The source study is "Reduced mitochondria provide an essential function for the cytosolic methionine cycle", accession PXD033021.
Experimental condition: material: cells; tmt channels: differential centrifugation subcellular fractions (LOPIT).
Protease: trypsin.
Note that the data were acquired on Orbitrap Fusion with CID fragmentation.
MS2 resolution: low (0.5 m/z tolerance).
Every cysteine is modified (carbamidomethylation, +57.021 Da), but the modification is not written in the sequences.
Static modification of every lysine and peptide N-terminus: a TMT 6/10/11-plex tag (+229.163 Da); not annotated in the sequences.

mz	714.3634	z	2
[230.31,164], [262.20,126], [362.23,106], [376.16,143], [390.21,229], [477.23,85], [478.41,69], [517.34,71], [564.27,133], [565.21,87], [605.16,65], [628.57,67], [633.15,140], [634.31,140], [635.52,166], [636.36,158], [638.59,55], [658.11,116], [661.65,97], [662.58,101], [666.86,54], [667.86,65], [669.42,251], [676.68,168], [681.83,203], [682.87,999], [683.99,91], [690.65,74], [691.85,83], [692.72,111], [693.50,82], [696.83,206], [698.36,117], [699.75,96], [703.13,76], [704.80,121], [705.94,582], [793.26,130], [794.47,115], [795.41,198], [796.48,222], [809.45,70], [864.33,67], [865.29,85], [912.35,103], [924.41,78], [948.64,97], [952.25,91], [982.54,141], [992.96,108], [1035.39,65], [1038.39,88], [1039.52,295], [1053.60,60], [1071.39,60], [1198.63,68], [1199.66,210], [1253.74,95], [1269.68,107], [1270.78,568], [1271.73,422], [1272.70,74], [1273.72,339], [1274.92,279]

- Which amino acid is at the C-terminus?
  The residue is lysine (K).

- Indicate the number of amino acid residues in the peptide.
  The peptide is 8 residues long.

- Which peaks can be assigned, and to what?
  362.23	a1
376.16	y1
390.21	b1
477.23	y2
564.27	y3
605.16	a3
633.15	b3
635.52	y4
793.26	b4
795.41	y5
864.33	b5
1035.39	b7-17
1038.39	y7

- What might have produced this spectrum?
  1. CGWCASTK - 99%